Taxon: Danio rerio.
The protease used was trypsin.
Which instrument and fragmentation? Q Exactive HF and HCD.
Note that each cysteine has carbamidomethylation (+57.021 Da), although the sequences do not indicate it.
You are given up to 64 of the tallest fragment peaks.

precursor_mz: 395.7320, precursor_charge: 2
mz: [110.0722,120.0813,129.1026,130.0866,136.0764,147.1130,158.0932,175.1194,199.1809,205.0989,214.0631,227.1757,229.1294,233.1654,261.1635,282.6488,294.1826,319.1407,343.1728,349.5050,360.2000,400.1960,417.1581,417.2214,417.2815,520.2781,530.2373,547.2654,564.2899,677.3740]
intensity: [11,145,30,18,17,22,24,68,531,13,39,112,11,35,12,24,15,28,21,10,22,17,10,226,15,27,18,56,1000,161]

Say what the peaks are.
immonium F 120.0813; y1-NH3 158.0932; y1 175.1194; a2 199.1809; int(FG) 205.0989; b2 227.1757; y2-NH3 229.1294; y5^2 282.6488; int(FGN) 319.1407; y3-NH3 343.1728; y3 360.2000; y4-NH3 400.1960; y4 417.2214; y5-NH3 547.2654; y5 564.2899; y6 677.3740

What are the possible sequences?
LLFGNAR
Est. probability: 0.99
Not ruled out: none

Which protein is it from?
MAM and LDL-receptor class A domain-containing protein 1 isoform X1 (wu:fb63a08, A0AC58HW96), residues 701 to 707.

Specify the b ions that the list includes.
b2.

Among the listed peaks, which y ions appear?
y1, y3, y4, y5 and y6.